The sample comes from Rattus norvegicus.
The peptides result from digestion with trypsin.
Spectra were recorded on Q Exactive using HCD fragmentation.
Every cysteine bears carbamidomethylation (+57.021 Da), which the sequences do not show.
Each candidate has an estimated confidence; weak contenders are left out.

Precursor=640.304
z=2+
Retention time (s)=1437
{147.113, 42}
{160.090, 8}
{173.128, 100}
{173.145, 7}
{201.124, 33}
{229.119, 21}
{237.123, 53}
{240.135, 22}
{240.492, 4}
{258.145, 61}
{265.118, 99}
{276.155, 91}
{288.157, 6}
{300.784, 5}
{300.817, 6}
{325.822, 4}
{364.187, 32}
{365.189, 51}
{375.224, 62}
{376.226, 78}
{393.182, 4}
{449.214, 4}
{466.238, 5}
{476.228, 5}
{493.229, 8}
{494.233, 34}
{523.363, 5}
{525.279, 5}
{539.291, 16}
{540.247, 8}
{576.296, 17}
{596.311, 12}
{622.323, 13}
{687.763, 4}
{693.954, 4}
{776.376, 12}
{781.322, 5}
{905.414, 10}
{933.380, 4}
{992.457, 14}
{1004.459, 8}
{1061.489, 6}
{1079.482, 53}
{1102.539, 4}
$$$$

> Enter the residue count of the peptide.
11 amino acid residues.

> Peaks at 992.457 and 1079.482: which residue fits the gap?
The observed gap, 87.025, agrees with the residue mass of serine (S), 87.032.

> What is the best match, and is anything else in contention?
SLSSEENKEEK, confident

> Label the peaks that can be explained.
147.11 [y1], 276.16 [y2], 776.38 [y6], 905.41 [y7], 992.46 [y8], 1079.48 [y9], 540.25 [y9²⁺], 201.12 [b2], 288.16 [b3], 1004.46 [b9], 258.15 [y2-H2O], 1061.49 [y9-H2O], 173.13 [a2]